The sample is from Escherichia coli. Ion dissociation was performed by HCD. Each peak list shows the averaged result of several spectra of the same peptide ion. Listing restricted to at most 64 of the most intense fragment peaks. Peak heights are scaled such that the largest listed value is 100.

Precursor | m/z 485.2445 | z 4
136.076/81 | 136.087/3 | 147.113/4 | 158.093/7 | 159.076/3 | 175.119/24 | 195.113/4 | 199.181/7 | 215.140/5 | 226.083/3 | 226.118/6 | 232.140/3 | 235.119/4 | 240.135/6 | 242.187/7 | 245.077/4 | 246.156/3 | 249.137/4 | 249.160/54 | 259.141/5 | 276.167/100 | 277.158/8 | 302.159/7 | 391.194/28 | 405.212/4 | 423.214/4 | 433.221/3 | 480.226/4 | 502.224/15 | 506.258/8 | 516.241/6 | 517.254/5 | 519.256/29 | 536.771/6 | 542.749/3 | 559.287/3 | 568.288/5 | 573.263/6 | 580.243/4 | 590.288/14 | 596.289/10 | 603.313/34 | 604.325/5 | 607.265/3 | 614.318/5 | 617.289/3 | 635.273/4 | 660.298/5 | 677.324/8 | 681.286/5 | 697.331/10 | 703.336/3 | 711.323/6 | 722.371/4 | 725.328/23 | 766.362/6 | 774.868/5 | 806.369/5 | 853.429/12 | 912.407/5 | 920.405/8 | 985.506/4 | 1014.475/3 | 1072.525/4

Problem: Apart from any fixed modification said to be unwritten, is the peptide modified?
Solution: Modifications to report: none.

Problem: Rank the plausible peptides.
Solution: YIIKDEQKNESAQDTR
Conf.: near certain, 99%

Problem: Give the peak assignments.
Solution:
136.076,immonium Y
158.093,y1-NH3
159.076,int SA
175.119,y1
242.187,int IK
245.077,int DE
249.160,a2
259.141,b2-H2O
276.167,y2
277.158,b2
391.194,y3
502.224,y4-NH3
516.241,y9-NH3^2
519.256,y4
573.263,y5-NH3
590.288,y5
660.298,y6-NH3
677.324,y6
766.362,y13-NH3^2
774.868,y13^2
806.369,y7
920.405,y8

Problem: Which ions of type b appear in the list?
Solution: b2.